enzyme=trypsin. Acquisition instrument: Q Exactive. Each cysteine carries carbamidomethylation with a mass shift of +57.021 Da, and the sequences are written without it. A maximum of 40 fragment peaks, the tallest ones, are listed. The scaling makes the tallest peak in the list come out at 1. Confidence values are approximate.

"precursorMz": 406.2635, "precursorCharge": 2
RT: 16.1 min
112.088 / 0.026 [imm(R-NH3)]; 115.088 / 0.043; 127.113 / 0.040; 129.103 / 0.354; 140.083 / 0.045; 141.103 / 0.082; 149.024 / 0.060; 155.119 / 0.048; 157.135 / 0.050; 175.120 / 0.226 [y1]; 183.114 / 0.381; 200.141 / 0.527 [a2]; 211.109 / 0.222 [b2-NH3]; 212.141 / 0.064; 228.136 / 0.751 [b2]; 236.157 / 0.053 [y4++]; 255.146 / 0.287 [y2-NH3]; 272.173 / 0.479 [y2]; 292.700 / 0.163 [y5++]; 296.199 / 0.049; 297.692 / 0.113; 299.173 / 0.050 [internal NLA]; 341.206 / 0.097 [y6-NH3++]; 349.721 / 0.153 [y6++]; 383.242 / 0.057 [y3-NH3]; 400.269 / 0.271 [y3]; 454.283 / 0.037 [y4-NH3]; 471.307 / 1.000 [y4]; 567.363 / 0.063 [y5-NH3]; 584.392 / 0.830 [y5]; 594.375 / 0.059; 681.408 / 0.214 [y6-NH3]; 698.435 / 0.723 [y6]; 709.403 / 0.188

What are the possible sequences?
* INLAKPR - almost certain, 99%

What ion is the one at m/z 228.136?
The peak at m/z 228.136 comes from b2, that is, the first 2 residues (IN), charge 1+.

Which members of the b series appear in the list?
b2.

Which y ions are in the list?
y1, y2, y3, y4, y5 and y6.

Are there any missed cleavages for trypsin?
No missed cleavages.